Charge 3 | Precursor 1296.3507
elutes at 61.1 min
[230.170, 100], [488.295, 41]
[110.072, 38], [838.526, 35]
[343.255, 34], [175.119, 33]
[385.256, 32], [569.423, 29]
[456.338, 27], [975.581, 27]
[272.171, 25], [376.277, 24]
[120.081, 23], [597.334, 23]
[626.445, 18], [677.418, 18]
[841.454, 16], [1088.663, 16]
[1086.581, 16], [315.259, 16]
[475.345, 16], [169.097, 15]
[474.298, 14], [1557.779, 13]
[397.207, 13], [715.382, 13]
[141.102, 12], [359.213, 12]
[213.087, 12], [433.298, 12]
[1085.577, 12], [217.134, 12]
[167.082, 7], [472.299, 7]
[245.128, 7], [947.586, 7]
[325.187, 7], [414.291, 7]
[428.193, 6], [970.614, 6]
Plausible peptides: {"(+229.16)-ILLGPDHLPALDSPSFQGEIPNGGFPFPFPDIPR": "90%"}
PTMs: a TMT 6/10/11-plex tag on the N-terminus
Share of listed intensity explained: 80%
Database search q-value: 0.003
Protein match: Transforming growth factor beta receptor type 3 (Tgfbr3, A0A0R4J097)
Location: 377-410
Protein's organism: Mus musculus
Precursor neutral mass: 3886.030 Da
Fragment ions:
110.072  immonium H
120.081  immonium F
141.102  int PA-CO
169.097  int PA
175.119  y1
213.087  int PD
217.134  int FP-CO
230.170  intact tag
245.128  int FP
272.171  y2
315.259  a1
325.187  int IPN
343.255  b1
385.256  y3
397.207  int PALD
456.338  b2
488.295  b7^2
569.423  b3
597.334  y5
626.445  b4
838.526  b6
841.454  y7
947.586  a7
975.581  b7
1085.577  y9
1088.663  b8
1557.779  y14

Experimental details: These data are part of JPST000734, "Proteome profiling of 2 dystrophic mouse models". Biological source: Mus musculus. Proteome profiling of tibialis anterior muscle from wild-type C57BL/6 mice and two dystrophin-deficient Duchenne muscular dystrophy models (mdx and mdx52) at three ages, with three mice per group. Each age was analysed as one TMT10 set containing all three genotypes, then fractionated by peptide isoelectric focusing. Proteins were digested with trypsin. How were the spectra acquired? On Q Exactive, using HCD.